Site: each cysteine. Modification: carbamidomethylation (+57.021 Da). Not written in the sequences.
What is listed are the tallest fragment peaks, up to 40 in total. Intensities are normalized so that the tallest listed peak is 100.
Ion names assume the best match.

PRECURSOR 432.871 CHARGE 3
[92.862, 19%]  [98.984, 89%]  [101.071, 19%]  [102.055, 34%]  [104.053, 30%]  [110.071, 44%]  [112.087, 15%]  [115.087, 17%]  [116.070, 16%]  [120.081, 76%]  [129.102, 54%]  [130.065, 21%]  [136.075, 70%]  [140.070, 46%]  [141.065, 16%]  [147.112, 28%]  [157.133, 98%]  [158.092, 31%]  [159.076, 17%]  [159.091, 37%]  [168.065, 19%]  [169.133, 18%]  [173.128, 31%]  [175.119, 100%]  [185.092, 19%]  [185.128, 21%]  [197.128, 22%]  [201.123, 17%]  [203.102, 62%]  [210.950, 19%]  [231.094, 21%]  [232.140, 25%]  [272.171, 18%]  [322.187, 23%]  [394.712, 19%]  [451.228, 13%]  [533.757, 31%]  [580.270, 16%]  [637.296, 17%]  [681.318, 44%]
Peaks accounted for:
- 175.119: y1 +R
- 232.140: y2 +G
- 394.712: y6^2+
- 533.757: y8^2+ +YD
- 231.094: b2 +TE
- 158.092: y1-NH3
- 203.102: a2
- 102.055: imm(E)
- 112.087: imm(R-NH3)
- 136.075: imm(Y)
- 159.091: imm(W)
Leading candidate: TEYDRDWVGR - 90%
Modified residues: none | Formula: C56H81N17O19 | Monoisotopic mass: 1295.5895 Da | Matched intensity: 33% | Backbone bonds with an ion: 4 of 9 | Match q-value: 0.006 | Order taken from the database: T1-E2, Y3-D4, R5-V8

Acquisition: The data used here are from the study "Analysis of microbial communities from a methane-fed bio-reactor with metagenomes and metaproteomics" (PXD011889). Microbial communities from a methane-fed bioreactor using selenate as the electron acceptor were studied to link community members to methane oxidation and selenate reduction. Metagenomes from biological replicates served as the protein database for metaproteomic detection of expressed proteins. Recorded for this sample: organism: bioreactor microbial community (Methylocystis, Pseudoxanthomonas, Meiothermus); treatment: methane with selenate as electron acceptor. Proteolysis was carried out with trypsin. Note that the data were acquired on Q Exactive Plus with HCD fragmentation.